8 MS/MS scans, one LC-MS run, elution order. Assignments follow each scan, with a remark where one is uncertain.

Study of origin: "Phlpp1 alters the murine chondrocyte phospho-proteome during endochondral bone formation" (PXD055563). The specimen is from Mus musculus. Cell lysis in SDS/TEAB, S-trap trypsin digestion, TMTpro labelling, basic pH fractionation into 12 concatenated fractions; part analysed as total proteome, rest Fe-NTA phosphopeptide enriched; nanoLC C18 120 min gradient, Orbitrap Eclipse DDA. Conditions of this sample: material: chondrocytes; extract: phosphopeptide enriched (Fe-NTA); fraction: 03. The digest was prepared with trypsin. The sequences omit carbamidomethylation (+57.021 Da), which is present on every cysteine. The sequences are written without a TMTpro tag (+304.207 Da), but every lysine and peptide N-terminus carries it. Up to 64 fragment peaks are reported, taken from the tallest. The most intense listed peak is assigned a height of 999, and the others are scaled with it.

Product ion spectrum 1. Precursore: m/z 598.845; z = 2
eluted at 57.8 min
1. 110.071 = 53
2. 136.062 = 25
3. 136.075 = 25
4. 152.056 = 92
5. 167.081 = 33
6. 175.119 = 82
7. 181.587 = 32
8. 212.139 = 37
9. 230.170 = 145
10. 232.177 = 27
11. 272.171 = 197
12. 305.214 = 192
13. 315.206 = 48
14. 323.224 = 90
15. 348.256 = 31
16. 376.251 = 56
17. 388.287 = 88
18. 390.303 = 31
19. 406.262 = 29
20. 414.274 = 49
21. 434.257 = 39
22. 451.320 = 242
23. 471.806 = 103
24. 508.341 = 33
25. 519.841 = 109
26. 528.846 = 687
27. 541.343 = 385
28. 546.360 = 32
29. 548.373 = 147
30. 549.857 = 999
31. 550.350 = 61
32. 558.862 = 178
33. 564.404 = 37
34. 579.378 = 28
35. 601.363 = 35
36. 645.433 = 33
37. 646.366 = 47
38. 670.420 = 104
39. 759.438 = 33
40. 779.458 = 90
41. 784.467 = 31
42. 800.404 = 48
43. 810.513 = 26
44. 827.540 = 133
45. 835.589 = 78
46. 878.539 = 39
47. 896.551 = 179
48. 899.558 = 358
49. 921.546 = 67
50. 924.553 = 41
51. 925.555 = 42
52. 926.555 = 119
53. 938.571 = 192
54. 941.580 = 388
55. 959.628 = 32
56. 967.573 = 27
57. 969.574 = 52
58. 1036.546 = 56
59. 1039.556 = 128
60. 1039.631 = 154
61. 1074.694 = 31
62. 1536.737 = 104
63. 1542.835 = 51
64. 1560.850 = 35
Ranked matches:
1. AIRIS(ph)PR, strong, 95%
Modified residues: phosphorylation on S5; Bonds covered: 4 of 6; Observed mass: 1195.675 Da
Assigned peaks: 549.857 precursor-H3PO4++, 272.171 y2, 305.214 tag ion, 827.540 b5-H3PO4, 175.119 y1, 376.251 b1, 414.274 b5-H3PO4++, 645.433 b3, 348.256 a1

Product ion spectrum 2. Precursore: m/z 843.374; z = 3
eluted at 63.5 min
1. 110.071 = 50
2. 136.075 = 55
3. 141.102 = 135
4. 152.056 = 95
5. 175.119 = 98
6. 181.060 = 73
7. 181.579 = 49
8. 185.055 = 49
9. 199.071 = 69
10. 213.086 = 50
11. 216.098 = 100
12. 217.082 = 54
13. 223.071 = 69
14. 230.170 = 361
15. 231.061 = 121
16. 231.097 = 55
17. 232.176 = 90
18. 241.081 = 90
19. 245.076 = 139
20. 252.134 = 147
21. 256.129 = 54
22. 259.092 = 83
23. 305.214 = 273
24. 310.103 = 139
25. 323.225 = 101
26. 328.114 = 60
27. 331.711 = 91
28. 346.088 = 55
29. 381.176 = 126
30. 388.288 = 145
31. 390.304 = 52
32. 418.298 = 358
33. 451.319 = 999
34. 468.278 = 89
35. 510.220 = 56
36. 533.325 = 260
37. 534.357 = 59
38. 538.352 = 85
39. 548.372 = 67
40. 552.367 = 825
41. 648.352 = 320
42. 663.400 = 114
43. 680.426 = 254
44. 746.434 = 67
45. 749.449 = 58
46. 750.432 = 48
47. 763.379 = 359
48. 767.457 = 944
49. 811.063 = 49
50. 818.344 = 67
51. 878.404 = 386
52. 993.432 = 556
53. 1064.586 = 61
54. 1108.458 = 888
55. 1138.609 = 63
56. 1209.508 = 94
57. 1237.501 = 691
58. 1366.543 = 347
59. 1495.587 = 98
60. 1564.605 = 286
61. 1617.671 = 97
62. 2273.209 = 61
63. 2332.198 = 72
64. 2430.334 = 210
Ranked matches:
1. LDDDDDDEEES(ph)VSQTK, very strong, 99%
Modified residues: phosphorylation on S11; Bonds covered: 14 of 15; Observed mass: 2527.100 Da
Assigned peaks: 451.319 y1, 767.457 y4, 1108.458 b7, 552.367 y2, 1237.501 b8, 993.432 b6, 878.404 b5, 763.379 b4, 418.298 b1, 1366.543 b9, 648.352 b3, 1564.605 b11-H3PO4, 305.214 tag ion, 533.325 b2, 680.426 y3, 245.076 int. DE, 231.061 int. DD, 663.400 y3-NH3, 216.098 int. SQ, 1495.587 b10, 1209.508 a8, 331.711 y3-H2O++, 241.081 int. EE-H2O, 468.278 y6-H3PO4++, 259.092 int. EE, 1064.586 y7-H3PO4, 534.357 y2-H2O, 749.449 y4-H2O, 231.097 int. EE-CO, 346.088 int. DDD, 217.082 int. DE-CO, 390.304 a1, 750.432 y4-NH3

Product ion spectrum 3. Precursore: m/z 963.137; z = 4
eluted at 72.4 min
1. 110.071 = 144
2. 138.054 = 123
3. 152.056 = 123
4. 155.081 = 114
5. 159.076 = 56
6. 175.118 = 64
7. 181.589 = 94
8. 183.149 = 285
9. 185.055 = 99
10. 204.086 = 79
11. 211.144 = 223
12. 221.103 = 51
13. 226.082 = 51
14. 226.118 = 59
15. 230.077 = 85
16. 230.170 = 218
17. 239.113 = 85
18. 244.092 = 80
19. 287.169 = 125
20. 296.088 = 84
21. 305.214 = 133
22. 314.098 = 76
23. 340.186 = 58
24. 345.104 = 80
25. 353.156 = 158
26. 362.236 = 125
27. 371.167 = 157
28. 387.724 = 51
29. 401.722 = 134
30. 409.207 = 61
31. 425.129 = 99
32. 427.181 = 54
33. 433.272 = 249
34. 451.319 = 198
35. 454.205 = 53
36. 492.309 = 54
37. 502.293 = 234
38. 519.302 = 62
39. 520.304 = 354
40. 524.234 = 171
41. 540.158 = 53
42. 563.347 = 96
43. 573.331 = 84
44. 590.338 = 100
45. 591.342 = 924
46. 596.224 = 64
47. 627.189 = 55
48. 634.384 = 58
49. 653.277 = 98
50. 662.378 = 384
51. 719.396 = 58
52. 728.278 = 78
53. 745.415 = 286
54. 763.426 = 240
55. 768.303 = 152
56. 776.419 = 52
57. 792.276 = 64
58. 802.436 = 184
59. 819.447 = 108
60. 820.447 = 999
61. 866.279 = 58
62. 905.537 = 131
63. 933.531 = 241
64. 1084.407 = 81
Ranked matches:
1. GASAATGIPLES(ph)DEDSNDNDNDLENENCM(ox)HTN, weak, 50%
2. GASAATGIPLESDEDS(ph)NDNDNDLENENCM(ox)HTN, weak, 40%
The site of the modification is ambiguous.
Species: Mus musculus; Observed mass: 3848.519 Da
Assigned peaks, taking the likeliest candidate: 820.447 b7, 591.342 b4, 662.378 b5, 520.304 b3, 745.415 b6-H2O, 183.149 int. IP-CO, 433.272 b2, 933.531 b8, 763.426 b6, 502.293 b3-H2O, 211.144 int. IP, 802.436 b7-H2O, 353.156 y3-H2O, 371.167 y3, 110.071 imm(H), 305.214 tag ion, 905.537 a8, 362.236 b1, 563.347 a4, 239.113 int. HT, 230.077 int. ND, 573.331 b4-H2O, 345.104 int. DND, 244.092 int. EN, 728.278 y6-CH4SO, 792.276 y6, 634.384 a5, 340.186 int. PLE, 159.076 int. AS, 492.309 a3, 454.205 y4-CH4SO, 226.082 int. EN-H2O, 221.103 int. HT-H2O

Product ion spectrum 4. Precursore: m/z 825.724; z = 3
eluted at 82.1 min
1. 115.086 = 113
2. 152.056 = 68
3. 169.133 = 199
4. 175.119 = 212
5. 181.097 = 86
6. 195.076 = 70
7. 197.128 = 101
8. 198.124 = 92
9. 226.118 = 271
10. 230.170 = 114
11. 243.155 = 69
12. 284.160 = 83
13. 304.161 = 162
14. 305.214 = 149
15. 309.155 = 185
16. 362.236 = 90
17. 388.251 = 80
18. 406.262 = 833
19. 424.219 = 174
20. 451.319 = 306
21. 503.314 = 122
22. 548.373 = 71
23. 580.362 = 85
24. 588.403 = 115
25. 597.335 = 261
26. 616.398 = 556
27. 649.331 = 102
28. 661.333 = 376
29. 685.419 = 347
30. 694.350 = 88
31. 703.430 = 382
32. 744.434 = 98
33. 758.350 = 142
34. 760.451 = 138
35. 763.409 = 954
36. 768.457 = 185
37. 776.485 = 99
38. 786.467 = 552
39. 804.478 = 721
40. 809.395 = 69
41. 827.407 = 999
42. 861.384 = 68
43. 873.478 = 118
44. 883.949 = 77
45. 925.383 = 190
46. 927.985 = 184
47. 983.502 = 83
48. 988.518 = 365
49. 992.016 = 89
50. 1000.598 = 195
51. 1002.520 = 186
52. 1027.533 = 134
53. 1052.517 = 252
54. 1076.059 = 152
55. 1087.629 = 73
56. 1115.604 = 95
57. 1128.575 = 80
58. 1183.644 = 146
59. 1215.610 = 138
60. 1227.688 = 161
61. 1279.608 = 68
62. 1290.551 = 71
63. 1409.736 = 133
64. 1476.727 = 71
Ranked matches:
1. TPISTPVSGT(ph)PQPS(ph)PM(ox)IER, very strong, 98%
Modified residues: phosphorylation on T10, phosphorylation on S14 and oxidation on M16; Bonds covered: 11 of 18; Species: Mus musculus; Observed mass: 2474.150 Da
Assigned peaks: 827.407 y7-H3PO4, 406.262 b1, 804.478 b5, 616.398 b3, 786.467 b5-H2O, 703.430 b4, 661.333 y5, 685.419 b4-H2O, 226.118 int. PQ, 597.335 y5-CH4SO, 1052.517 y9-H3PO4, 175.119 y1, 169.133 int. PV-CO, 1000.598 b7, 925.383 y7, 304.161 y2, 1227.688 b10-H3PO4, 305.214 tag ion, 503.314 b2, 588.403 a3, 197.128 int. PV, 776.485 a5, 198.124 int. PQ-CO, 284.160 int. PVS, 1087.629 b8, 1290.551 y11-H3PO4, 861.384 y7-CH4SO

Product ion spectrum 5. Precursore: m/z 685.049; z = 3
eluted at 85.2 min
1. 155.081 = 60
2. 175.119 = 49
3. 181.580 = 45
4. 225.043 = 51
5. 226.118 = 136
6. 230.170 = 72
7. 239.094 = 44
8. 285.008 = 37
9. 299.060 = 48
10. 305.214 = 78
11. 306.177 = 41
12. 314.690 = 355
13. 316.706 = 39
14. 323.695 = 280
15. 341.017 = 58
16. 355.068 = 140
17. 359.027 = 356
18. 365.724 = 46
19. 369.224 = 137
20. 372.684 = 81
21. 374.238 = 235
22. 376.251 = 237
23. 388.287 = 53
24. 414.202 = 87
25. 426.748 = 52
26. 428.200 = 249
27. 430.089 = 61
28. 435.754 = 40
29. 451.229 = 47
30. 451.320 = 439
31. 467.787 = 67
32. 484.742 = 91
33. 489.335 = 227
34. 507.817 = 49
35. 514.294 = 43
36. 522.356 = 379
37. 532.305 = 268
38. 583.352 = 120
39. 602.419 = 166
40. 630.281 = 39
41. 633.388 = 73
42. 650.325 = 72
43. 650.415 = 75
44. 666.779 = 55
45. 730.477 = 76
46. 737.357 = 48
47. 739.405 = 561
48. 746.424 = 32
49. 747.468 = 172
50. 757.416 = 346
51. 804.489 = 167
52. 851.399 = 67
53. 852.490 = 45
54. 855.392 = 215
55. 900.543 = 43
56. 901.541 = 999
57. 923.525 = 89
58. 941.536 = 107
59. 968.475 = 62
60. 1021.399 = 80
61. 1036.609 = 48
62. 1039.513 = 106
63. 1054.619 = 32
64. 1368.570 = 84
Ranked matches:
1. ASS(ph)PQLALPGPQAK, strong, 85%
2. AS(ph)SPQLALPGPQAK, very weak, 10%
The site of the modification is ambiguous.
Modified residues: phosphorylation on S3; Bonds covered: 11 of 13; Species: Mus musculus; Observed mass: 2052.125 Da
Assigned peaks, taking the likeliest candidate: 901.541 y6, 451.320 y1, 522.356 y2, 757.416 b5-H3PO4, 532.305 b3-H3PO4, 376.251 b1, 374.238 y4++, 855.392 b5, 747.468 y4, 804.489 y5, 226.118 int. PQ, 941.536 b7-H3PO4, 1039.513 b7, 305.214 tag ion, 650.415 y3, 633.388 y3-NH3, 968.475 b6, 155.081 int. PG, 507.817 y7++, 451.229 int. PGPQA, 365.724 y4-NH3++, 630.281 b3, 1054.619 b8-H3PO4

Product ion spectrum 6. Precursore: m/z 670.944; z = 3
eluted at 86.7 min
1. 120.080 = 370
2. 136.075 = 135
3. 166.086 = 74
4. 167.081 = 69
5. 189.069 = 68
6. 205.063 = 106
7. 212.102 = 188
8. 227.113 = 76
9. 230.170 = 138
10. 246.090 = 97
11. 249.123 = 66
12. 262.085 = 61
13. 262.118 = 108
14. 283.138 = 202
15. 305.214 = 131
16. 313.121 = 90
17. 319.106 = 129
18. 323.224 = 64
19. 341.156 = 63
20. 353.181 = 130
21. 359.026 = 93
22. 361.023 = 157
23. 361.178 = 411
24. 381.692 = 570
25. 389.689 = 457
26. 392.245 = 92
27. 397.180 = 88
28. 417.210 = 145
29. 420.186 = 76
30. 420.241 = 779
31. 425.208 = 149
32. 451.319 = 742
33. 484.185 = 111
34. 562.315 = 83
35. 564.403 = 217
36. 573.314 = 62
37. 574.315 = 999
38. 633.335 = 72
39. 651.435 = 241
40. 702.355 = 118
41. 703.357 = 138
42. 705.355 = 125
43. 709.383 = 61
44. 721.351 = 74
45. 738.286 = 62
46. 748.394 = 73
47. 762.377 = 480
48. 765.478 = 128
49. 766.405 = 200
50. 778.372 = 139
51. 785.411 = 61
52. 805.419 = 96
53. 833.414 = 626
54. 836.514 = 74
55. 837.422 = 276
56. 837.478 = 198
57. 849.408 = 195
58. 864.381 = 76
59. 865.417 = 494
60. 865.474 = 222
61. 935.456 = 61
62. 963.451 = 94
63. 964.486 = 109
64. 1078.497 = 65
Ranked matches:
1. DPGMGAMGGM(ox)GGGMGGGM(ox)F, weak, 50%
2. DPGMGAMGGMGGGM(ox)GGGM(ox)F, weak, 40%
3. DPGMGAM(ox)GGMGGGMGGGM(ox)F, very weak, 5%
The site of the modification is ambiguous.
Species: Mus musculus; Observed mass: 2009.810 Da
Assigned peaks, taking the likeliest candidate: 574.315 b3, 420.241 b1, 833.414 b6, 762.377 b5, 120.080 imm(F), 305.214 tag ion, 319.106 int. GGM(ox)G, 705.355 b4, 484.185 y5, 246.090 int. GMG, 805.419 a6, 392.245 a1, 313.121 y2, 420.186 y5-CH4SO, 166.086 y1, 249.123 y2-CH4SO, 1078.497 b9, 262.085 int. GGM(ox)

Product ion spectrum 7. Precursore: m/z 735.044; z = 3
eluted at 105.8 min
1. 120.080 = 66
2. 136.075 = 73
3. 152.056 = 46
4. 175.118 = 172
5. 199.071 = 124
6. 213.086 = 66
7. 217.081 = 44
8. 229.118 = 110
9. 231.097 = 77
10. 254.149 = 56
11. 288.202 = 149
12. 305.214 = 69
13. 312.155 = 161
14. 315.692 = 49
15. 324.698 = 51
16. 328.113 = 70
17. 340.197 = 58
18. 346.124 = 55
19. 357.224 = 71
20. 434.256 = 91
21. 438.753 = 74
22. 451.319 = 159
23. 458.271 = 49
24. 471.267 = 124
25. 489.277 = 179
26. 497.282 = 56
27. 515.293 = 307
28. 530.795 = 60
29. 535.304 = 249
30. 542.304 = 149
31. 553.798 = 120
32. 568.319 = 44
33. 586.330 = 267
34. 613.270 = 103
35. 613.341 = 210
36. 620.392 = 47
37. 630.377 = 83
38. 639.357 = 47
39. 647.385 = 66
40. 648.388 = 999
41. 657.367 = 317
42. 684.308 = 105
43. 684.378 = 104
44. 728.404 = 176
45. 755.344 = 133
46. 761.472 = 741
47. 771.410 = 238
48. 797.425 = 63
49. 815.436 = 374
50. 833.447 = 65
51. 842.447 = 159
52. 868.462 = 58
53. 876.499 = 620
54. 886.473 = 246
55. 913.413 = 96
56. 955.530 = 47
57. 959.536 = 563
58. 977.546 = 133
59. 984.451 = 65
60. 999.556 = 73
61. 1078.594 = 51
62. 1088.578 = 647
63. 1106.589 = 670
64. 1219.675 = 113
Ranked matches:
1. ETLLDTELASAAAGTS(ph)LR, strong, 95%
Modified residues: phosphorylation on S16; Bonds covered: 14 of 17; Species: Mus musculus; Observed mass: 2202.110 Da
Assigned peaks: 648.388 b3, 761.472 b4, 1106.589 b7, 1088.578 b7-H2O, 876.499 b5, 959.536 b6-H2O, 815.436 y9-H3PO4, 657.367 y7-H3PO4, 515.293 y5-H3PO4, 586.330 y6-H3PO4, 535.304 b2, 886.473 y10-H3PO4, 728.404 y8-H3PO4, 175.118 y1, 288.202 y2, 977.546 b6, 755.344 y7, 199.071 int. DT-H2O, 1219.675 b8, 229.118 int. LD, 684.308 y6, 613.270 y5, 913.413 y9, 434.256 b1, 630.377 b3-H2O, 231.097 int. TE, 999.556 y11-H3PO4, 357.224 y3-H3PO4, 328.113 int. DTE-H2O, 305.214 tag ion, 213.086 int. TE-H2O, 984.451 y10, 346.124 int. DTE, 1078.594 a7, 458.271 y4-H3PO4, 620.392 a3, 217.081 int. DT

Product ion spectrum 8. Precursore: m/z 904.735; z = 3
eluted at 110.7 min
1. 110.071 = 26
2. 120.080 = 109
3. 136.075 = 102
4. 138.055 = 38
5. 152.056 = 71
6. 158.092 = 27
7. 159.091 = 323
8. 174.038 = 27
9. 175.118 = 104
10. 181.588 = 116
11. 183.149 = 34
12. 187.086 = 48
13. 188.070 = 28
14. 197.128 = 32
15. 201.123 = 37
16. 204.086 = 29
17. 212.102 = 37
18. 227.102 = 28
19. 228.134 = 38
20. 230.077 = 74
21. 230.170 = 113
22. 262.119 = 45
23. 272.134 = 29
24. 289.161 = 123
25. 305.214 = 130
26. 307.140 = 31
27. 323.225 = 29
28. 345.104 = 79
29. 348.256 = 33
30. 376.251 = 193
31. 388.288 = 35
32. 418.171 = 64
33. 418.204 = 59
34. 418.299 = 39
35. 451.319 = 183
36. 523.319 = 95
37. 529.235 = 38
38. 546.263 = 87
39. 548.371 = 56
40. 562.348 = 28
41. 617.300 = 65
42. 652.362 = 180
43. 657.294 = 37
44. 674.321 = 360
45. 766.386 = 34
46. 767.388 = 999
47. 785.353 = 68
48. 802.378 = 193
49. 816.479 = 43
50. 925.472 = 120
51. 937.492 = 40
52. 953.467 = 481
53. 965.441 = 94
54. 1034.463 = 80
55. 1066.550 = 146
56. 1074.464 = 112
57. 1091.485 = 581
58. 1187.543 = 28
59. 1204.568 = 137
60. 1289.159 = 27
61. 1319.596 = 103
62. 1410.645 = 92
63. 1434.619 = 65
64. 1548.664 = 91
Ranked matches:
1. AFEDWLNDDLGS(ph)YQGAQENR, very strong, 99%
Modified residues: phosphorylation on S12; Bonds covered: 15 of 19; Species: Mus musculus; Observed mass: 2711.183 Da
Assigned peaks: 767.388 b4, 1091.485 y10-H3PO4, 953.467 b5, 674.321 y6, 159.091 imm(W), 376.251 b1, 802.378 y7, 652.362 b3, 1066.550 b6, 1204.568 y11-H3PO4, 305.214 tag ion, 289.161 y2, 925.472 a5, 120.080 imm(F), 175.118 y1, 1319.596 y12-H3PO4, 136.075 imm(Y), 523.319 b2, 965.441 y8, 1410.645 b9, 1548.664 y14-H3PO4, 546.263 y4, 1034.463 y9-H3PO4, 345.104 int. NDD, 230.077 int. ND, 785.353 y7-NH3, 617.300 y5, 1434.619 y13-H3PO4, 418.204 y3, 228.134 int. LN, 529.235 y4-NH3, 657.294 y6-NH3, 348.256 a1, 272.134 y2-NH3, 158.092 y1-NH3